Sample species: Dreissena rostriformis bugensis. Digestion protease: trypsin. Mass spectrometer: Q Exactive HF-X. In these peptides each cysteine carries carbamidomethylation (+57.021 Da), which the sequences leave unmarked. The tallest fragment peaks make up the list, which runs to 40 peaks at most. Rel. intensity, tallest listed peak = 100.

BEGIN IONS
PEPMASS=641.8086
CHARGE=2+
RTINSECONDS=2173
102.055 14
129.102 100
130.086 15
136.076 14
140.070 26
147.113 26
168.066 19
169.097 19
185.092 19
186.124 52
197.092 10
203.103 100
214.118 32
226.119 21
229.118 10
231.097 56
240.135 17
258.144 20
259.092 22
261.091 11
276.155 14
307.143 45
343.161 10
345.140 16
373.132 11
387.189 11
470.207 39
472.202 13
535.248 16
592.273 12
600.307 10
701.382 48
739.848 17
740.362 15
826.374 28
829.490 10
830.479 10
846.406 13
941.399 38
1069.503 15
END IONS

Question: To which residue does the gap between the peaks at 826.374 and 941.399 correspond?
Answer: That is a gap of 115.025, so it matches aspartate (D) (residue mass 115.027).

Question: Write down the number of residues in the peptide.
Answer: Number of residues: 11.

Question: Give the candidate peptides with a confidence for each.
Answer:
- VNKDGEAVYCK (secure)

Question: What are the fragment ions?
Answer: y1 147.113, y2 307.143, y3 470.207, y7 826.374, y8 941.399, y9 1069.503, y9²⁺ 535.248, y10²⁺ 592.273, b2 214.118, y1-H2O 129.102, y1-NH3 130.086, b2-NH3 197.092, a2 186.124, internal DGEA 373.132, imm E 102.055, imm Y 136.076

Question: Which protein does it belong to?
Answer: Catalase (cat, A0A0M7B663), residues 10 to 20 (other genes whose proteins hold it: 5).

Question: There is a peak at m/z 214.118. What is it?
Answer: That peak, m/z 214.118, is b2: the first 2 residues (VN), charge 1+.